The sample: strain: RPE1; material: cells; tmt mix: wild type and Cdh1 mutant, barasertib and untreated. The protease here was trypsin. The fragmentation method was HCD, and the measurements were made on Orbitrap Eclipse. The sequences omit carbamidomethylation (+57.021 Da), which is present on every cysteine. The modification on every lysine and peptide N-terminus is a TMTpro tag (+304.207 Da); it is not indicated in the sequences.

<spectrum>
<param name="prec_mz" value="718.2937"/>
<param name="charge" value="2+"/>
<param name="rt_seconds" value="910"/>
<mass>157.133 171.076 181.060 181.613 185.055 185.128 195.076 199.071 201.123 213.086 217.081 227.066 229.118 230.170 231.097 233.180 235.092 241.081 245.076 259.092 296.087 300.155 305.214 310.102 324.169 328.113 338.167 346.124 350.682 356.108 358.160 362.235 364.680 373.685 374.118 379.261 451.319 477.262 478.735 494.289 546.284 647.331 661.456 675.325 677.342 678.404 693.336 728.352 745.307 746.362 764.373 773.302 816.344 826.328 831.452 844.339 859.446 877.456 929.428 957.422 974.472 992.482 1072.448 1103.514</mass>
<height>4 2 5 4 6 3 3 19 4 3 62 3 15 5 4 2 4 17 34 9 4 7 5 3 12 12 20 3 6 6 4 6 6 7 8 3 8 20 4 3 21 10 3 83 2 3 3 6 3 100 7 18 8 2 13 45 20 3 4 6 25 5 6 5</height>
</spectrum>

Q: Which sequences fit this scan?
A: GDS(ph)EALDEES (confidence 99%)

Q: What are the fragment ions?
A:
internal AL-CO: 157.133
internal AL: 185.128
internal LD-CO: 201.123
y2-H2O: 217.081
internal DE-H2O: 227.066
internal LD: 229.118
internal EE-CO: 231.097
y2: 235.092
internal EE-H2O: 241.081
internal DE: 245.076
internal EE: 259.092
internal ALD: 300.155
whole tag: 305.214
y3-H2O: 346.124
internal DEE-H2O: 356.108
internal LDE: 358.160
b1: 362.235
internal DEE: 374.118
b2: 477.262
b3-H3PO4: 546.284
b4-H3PO4: 675.325
a4: 745.307
b5-H3PO4: 746.362
b4: 773.302
a5: 816.344
b5-H2O: 826.328
b5: 844.339
b6-H3PO4: 859.446
a6: 929.428
b6: 957.422
b7-H3PO4: 974.472
b7: 1072.448
b8-H3PO4: 1103.514

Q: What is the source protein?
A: Hepatoma-derived growth factor-related protein 2 (HDGFL2, Q7Z4V5), residues 662 to 671.